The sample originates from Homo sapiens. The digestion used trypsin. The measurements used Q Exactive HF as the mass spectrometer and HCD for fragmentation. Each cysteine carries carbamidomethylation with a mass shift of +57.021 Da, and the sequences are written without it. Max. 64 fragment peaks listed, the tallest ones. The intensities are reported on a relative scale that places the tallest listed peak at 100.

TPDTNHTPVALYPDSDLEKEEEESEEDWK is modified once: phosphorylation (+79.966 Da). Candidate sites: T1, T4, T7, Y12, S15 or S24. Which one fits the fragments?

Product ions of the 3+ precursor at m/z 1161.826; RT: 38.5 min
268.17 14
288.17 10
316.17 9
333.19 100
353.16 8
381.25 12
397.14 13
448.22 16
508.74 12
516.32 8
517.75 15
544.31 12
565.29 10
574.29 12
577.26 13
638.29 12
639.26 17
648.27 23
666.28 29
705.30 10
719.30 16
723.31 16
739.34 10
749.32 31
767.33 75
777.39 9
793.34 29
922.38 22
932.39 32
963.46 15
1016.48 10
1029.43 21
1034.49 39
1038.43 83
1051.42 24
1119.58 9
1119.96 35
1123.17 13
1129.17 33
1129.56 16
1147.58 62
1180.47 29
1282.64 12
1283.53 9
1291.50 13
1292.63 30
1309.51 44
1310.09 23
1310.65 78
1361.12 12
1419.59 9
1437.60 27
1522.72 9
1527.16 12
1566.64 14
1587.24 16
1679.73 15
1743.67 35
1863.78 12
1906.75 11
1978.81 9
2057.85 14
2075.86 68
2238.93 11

TPDTNHTPVALYPDS(+79.97)DLEKEEEESEEDWK, with S15 as the site. Evidence: b12 at 1310.65 and b14 at 1522.72. Fits S15. Does not fit Y12. The evidence from b7 at 767.33, b11 at 1147.58 and b12 at 1310.65 fits S15 and not T7. Take y6 at 793.34, y9 at 1180.47 and y10 at 1309.51: this evidence fits S15 and not S24.

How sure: firm, 99%
Annotated peaks: 333.19 y2, 448.22 y3, 577.26 y4, 793.34 y6, 922.38 y7, 1051.42 y8, 1180.47 y9, 1309.51 y10, 1437.60 y11, 719.30 y11 2+, 1566.64 y12, 1679.73 y13, 666.28 b6, 767.33 b7, 963.46 b9, 1034.49 b10, 517.75 b10 2+, 1147.58 b11, 574.29 b11 2+, 1310.65 b12, 1522.72 b14, 316.17 y2-NH3, 1291.50 y10-H2O, 1419.59 y11-H2O, 1863.78 y15-H3PO4, 932.39 y15-H3PO4 2+, 1978.81 y16-H3PO4, 2075.86 y17-H3PO4, 1038.43 y17-H3PO4 2+, 2238.93 y18-H3PO4, 1119.96 y18-H3PO4 2+, 1310.09 y22-H3PO4 2+, 648.27 b6-H2O, 749.32 b7-H2O, 1016.48 b10-H2O, 508.74 b10-H2O 2+, 1129.56 b11-H2O, 565.29 b11-H2O 2+, 1292.63 b12-H2O, 1527.16 b27-H3PO4 2+, 638.29 a6, 739.34 a7, 1119.58 a11, 1282.64 a12, 1129.17 prec-H3PO4 3+, 268.17 PVA internal, 353.16 TNH internal, 381.25 PVAL internal, 544.31 PVALY internal